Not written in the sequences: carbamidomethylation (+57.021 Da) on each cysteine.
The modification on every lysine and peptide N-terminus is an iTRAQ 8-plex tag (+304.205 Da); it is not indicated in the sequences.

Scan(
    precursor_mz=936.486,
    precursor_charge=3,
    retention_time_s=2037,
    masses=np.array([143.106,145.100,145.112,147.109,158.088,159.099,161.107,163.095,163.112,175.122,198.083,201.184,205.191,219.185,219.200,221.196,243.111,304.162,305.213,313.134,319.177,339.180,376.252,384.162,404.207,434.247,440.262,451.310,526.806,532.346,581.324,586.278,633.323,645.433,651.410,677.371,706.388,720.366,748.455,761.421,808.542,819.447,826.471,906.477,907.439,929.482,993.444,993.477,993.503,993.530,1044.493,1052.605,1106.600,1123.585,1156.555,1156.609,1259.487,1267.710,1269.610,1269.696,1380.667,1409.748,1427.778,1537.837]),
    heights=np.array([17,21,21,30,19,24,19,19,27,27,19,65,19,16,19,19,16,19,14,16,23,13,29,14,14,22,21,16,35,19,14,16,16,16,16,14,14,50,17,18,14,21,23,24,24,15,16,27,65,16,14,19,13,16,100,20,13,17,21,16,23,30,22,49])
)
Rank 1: AKEDMLNQLYSSVSAQSTAR (confidence 99%)
Calculated mass: 2806.4745 Da | Explained intensity: 39% | Bond coverage: 13 of 19 | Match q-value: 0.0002 | Observed mass: 2806.436 Da | Residues the ladder does not order: E3-D4, M5-Q8, S17-A19
Peaks accounted for:
| m/z | ion |
|---|---|
| 158.088 | y1-NH3 |
| 175.122 | y1 |
| 305.213 | whole tag |
| 376.252 | b1 |
| 434.247 | y4 |
| 526.806 | b4++ |
| 633.323 | y6 |
| 677.371 | internal KED |
| 720.366 | y7 |
| 761.421 | b8-NH3++ |
| 808.542 | b2 |
| 819.447 | y8 |
| 826.471 | b9++ |
| 906.477 | y9 |
| 993.503 | y10 |
| 1052.605 | b4 |
| 1123.585 | b15++ |
| 1156.555 | y11 |
| 1269.610 | y12 |
| 1380.667 | y13-NH3 |

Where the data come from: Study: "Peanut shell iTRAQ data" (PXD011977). Taxonomy: Arachis hypogaea. Proteomic identification and quantitation of peanut shells under different treatment conditions. Samples were iTRAQ-labelled, pooled into two multiplexed sets, and each set was separated into high-pH reversed-phase fractions analysed by LC-MS/MS. Conditions of this sample: run type: fraction series; material: shell; extract: high-pH reversed-phase peptide fraction; itraq channels: mixed treatment conditions. Digestion protease: trypsin. The spectra were recorded on TripleTOF 5600.